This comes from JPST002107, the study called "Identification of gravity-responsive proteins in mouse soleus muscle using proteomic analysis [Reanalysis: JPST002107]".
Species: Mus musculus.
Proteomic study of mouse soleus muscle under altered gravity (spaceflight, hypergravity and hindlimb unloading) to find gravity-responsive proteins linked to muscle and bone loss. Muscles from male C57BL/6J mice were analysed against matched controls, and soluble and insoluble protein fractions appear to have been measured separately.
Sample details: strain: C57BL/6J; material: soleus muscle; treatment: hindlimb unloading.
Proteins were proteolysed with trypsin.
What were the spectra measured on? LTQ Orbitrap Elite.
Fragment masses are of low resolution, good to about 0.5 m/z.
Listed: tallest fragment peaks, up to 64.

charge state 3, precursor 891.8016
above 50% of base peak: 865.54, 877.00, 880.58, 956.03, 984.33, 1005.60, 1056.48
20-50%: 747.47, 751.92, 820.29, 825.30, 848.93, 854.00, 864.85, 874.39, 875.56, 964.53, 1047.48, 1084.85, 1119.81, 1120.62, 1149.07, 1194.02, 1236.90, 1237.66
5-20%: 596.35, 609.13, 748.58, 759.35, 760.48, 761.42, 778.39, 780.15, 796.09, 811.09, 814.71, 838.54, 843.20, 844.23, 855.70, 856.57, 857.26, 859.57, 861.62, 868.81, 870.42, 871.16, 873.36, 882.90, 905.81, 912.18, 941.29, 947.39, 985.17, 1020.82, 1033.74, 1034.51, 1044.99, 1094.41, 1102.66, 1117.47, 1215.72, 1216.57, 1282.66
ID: GSSFQTVSALHRE[Carbamidomethyl]NLNKLMTNLR
Posterior probability: 30%
Lower-ranked matches: GSSFQTVSALH[Carbamidomethyl]RENLNKLMTNLR, 20%; [Carbamidomethyl]-GSSFQTVSALHRENLNKLMTNLR, 10%
Neutral mass: 2672.383 Da
Fragment ions (best match):
747.47	y6
748.58	y6 iso1
780.15	y12^2+
843.20	b15^2+
848.93	y13^2+
865.54	b9
984.33	y16^2+
1020.82	b18^2+
1033.74	y17^2+
1102.66	y9
1194.02	b21^2+
1216.57	y10